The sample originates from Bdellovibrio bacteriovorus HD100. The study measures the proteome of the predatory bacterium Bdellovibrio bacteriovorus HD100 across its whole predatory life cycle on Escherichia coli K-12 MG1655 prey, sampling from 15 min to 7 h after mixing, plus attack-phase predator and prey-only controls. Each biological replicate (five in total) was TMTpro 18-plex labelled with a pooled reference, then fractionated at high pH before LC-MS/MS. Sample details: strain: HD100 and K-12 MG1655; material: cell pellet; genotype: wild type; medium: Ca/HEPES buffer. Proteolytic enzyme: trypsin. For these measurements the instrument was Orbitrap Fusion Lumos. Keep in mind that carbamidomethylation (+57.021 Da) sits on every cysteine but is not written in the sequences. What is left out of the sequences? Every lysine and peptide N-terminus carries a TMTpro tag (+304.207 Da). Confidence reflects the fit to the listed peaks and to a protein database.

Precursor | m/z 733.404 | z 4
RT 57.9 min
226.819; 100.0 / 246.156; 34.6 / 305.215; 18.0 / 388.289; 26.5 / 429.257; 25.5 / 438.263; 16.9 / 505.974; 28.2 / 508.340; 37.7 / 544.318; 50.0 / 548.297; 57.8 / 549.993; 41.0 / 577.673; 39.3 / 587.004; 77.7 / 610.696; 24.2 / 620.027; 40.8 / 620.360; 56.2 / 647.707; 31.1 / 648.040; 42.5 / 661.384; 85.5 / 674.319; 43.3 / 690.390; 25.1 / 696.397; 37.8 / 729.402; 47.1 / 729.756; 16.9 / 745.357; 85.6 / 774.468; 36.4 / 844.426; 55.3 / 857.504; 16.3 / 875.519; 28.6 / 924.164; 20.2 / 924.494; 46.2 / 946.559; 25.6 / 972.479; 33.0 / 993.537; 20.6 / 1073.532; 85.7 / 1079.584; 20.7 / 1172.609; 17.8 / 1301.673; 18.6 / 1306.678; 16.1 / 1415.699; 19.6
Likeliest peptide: ENLLTAHKDQVTQVANNAEAR, high, 99%
Formula: C112[13C]14H210N34[15N]4O41 | Monoisotopic mass: 2929.5867 Da | From protein: Hypthetical protein (Bd2100, Q6MLB4) | Species: Bdellovibrio bacteriovorus | Neutral mass: 2929.587 Da
Fragment ions:
* 246.156 = y(2)
* 305.215 = cleaved tag
* 505.974 = b(8)+++
* 544.318 = b(9)+++
* 548.297 = b(2)
* 587.004 = b(10)+++
* 620.027 = b(11)+++
* 620.360 = b(11)+++ M+1
* 661.384 = b(3)
* 674.319 = y(6)
* 696.397 = b(13)+++
* 745.357 = y(7)
* 774.468 = b(4)
* 844.426 = y(8)
* 857.504 = b(5)-H2O
* 875.519 = b(5)
* 924.494 = y(14)++
* 946.559 = b(6)
* 972.479 = y(9)
* 1073.532 = y(10)
* 1172.609 = y(11)
* 1415.699 = y(13)